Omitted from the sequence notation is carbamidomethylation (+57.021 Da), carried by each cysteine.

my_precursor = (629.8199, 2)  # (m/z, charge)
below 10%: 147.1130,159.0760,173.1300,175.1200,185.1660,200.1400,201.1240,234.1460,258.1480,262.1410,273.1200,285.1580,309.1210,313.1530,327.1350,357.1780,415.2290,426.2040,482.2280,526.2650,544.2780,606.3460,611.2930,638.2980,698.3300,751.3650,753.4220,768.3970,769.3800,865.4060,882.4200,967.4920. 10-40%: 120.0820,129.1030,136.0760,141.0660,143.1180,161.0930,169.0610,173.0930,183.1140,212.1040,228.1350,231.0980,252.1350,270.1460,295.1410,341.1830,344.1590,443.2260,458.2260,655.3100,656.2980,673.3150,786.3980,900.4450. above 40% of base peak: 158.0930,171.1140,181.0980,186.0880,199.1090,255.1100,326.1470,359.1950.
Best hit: NASAVTELNPTAA, 99%
Mods: none; Formula: C52H87N15O21; Calculated mass: 1257.6201 Da; Error: +4.1 ppm; Cleavages seen: 10 of 12; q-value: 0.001; Termini: one end was not made by the enzyme; Stretches of unproven order: N1-A2
Peak labels: b2 = 186.0880 | a2 = 158.0930 | y4 = 359.1950 | b4-H2O = 326.1470 | int PT-H2O = 181.0980 | int AV = 171.1140 | int PT = 199.1090 | b3-H2O = 255.1100 | y2 = 161.0930 | b5 = 443.2260 | b7-H2O = 655.3100 | b4 = 344.1590 | int AS-H2O = 141.0660 | int PTA-H2O = 252.1350 | int NPT-H2O = 295.1410 | int LN = 228.1350 | int NP = 212.1040 | int TE = 231.0980 | int VT-H2O = 183.1140 | int TELN = 458.2260 | int PTA = 270.1460 | b8 = 786.3980 | int TA = 173.0930 | b7 = 673.3150 | b9 = 900.4450 | b2-NH3 = 169.0610 | y4-H2O = 341.1830 | int AV-CO = 143.1180 | b7-NH3 = 656.2980 | int LN-CO = 200.1400 | int VT = 201.1240 | b3 = 273.1200 | b8-H2O = 768.3970 | int AS = 159.0760 | b6 = 544.2780 | b5-NH3 = 426.2040 | int SAV = 258.1480 | int VT-CO = 173.1300 | b8-NH3 = 769.3800 | a5 = 415.2290 | y7-NH3 = 698.3300 | int NPT = 313.1530 | int ELN = 357.1780 | y3 = 262.1410 | b4-NH3 = 327.1350 | b6-H2O = 526.2650

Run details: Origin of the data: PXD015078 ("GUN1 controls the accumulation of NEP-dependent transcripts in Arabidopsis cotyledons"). The sample derives from Arabidopsis thaliana. Sample details: strain: Col-0; genotype: wild type; material: seedlings (cotyledons); treatment: none (no lincomycin); time: 6 days after sowing; extract: soluble protein fraction. Protease: trypsin. Mass spectrometer: Q Exactive.